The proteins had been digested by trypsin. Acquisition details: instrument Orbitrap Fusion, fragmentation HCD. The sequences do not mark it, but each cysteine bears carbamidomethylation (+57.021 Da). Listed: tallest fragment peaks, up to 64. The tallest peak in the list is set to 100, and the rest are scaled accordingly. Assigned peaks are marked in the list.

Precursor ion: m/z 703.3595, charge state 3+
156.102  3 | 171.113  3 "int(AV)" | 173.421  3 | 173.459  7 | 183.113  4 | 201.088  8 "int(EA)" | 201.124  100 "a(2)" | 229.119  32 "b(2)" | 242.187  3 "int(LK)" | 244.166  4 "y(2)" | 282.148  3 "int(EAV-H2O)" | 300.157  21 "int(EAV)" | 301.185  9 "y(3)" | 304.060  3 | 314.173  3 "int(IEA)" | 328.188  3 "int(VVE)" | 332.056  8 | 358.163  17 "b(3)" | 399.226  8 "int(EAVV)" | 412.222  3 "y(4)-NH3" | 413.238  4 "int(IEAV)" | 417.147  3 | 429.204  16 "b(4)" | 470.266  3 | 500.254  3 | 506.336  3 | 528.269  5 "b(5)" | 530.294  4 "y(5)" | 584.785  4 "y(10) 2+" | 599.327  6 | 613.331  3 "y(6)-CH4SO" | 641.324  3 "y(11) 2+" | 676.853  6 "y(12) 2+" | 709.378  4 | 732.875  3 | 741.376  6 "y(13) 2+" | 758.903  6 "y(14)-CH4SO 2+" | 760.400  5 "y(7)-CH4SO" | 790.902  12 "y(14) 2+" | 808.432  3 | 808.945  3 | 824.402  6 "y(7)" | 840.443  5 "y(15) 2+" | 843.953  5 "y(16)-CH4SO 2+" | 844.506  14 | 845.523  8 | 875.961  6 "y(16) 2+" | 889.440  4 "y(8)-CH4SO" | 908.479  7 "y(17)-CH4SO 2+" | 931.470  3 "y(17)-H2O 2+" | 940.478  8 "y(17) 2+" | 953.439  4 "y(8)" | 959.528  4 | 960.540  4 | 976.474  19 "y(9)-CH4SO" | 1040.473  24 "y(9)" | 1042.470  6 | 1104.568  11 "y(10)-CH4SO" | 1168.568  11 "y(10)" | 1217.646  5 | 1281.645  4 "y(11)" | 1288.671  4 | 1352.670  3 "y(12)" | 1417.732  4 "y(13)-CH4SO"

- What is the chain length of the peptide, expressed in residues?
  Its length is 19 residues.

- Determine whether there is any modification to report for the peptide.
  Yes. Mods: oxidation on M14.

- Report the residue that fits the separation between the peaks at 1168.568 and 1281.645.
  The spacing comes out at 113.077. That corresponds to leucine or isoleucine (L/I), residue mass 113.084.

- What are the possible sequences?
  DIEAVVEALKSEFM(ox)TQGPK
Chance of being right: 99%

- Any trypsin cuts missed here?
  Yes; the enzyme missed 1, after K10.

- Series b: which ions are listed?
  b2, b3, b4 and b5.

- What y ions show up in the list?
  y2, y3, y5, y7, y8, y9, y10, y11, y12, y13, y14, y15, y16 and y17.